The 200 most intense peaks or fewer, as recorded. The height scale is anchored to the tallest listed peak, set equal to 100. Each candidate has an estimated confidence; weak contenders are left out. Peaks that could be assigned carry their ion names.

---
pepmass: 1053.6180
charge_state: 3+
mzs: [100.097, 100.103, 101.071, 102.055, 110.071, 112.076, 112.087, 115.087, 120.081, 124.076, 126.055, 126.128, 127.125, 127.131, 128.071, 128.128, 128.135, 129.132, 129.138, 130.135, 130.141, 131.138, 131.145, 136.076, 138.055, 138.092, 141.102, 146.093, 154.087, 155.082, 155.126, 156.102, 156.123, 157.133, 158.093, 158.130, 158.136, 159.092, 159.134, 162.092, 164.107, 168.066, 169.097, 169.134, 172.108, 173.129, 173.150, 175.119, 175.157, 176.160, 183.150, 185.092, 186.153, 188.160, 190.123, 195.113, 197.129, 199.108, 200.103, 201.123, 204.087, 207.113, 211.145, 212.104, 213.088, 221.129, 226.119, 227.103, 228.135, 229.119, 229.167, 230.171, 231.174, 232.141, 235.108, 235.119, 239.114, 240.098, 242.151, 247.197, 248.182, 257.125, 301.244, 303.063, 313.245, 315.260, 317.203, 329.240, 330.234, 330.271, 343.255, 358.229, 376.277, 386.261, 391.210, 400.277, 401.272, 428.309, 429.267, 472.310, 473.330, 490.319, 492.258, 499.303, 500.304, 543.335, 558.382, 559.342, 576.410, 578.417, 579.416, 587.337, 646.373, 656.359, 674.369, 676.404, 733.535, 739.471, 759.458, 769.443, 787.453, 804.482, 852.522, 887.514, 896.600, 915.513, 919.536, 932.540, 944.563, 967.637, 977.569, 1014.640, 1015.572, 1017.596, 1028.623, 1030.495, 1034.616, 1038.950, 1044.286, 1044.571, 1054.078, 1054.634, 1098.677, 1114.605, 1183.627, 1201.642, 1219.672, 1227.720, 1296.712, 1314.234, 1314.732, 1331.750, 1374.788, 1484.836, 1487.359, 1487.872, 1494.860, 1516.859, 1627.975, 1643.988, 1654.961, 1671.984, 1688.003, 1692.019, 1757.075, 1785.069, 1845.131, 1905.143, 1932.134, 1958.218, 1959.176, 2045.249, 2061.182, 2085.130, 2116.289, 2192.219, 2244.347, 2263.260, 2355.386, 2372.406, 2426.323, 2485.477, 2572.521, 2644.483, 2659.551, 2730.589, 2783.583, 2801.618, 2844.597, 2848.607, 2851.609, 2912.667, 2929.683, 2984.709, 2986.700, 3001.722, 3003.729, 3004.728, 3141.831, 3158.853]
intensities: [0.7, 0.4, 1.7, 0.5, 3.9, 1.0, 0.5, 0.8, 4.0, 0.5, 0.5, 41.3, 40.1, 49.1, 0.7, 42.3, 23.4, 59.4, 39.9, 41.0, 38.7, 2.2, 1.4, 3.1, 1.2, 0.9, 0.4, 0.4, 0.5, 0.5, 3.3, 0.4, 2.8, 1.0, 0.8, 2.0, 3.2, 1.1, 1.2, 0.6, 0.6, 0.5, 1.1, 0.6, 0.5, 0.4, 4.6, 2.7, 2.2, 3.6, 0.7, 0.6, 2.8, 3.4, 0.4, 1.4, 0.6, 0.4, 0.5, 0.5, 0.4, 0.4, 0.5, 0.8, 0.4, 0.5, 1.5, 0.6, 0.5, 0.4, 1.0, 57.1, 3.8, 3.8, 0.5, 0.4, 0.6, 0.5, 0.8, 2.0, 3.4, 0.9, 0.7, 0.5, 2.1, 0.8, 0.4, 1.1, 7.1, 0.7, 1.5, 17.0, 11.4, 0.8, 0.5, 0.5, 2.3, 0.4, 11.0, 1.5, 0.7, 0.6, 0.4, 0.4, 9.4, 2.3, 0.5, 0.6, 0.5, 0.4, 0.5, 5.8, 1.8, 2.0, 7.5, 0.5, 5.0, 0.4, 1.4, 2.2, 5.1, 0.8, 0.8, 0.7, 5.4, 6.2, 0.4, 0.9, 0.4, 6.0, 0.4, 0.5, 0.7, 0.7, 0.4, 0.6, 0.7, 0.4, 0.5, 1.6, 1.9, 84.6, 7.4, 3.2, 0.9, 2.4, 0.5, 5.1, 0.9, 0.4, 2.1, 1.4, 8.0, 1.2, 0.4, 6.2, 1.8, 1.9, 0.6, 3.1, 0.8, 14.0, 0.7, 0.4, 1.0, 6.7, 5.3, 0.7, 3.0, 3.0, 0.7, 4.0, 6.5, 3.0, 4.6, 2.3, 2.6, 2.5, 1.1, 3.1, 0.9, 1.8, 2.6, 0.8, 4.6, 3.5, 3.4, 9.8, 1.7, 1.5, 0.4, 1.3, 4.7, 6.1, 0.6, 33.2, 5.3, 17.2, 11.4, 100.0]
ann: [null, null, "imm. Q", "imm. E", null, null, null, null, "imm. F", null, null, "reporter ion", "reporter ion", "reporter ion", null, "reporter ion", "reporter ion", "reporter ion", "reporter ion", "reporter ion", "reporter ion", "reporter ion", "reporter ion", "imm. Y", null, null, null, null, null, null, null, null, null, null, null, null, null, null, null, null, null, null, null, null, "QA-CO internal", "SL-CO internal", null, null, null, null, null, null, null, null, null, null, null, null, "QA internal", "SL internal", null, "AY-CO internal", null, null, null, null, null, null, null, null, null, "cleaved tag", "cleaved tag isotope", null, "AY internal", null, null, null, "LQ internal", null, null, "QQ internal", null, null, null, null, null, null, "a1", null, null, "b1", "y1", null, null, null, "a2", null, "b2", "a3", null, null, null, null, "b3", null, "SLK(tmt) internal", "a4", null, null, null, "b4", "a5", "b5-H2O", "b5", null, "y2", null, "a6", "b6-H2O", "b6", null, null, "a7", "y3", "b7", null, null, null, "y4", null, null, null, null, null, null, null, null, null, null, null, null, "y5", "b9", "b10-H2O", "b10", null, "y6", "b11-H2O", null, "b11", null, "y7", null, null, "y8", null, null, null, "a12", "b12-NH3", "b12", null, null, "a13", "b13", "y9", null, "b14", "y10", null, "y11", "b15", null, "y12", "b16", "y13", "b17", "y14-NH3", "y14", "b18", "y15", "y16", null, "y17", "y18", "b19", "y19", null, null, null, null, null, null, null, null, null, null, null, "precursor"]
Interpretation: (tmt)-QAASSLQQASLK(tmt)LFEMAYK(tmt)K(tmt) 0.99
Modifications: a TMT 6/10/11-plex tag on the N-terminus, a TMT 6/10/11-plex tag on K12, a TMT 6/10/11-plex tag on K19 and a TMT 6/10/11-plex tag on K20
Chemical formula: C132[13C]16H244N30[15N]4O38S
Calculated monoisotopic mass: 3157.8345 Da
Precursor error: -0.7 ppm
Backbone bonds with an ion: 19 of 19
Species: Homo sapiens

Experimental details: The sample was prepared from Homo sapiens. Experimental condition: strain: iPSC line with NKX2-1 GFP and SFTPC tdTomato reporters; material: iPSC-derived alveolar epithelial type 2 cells; genotype: doxycycline-inducible KRAS G12D in AAVS1; extract: whole proteome; tmt mix: doxycycline vs vehicle. The peptides come from proteins digested with trypsin. Mass spectrometer used: Q Exactive HF-X. Note that fragments of known charge are reported as if singly charged.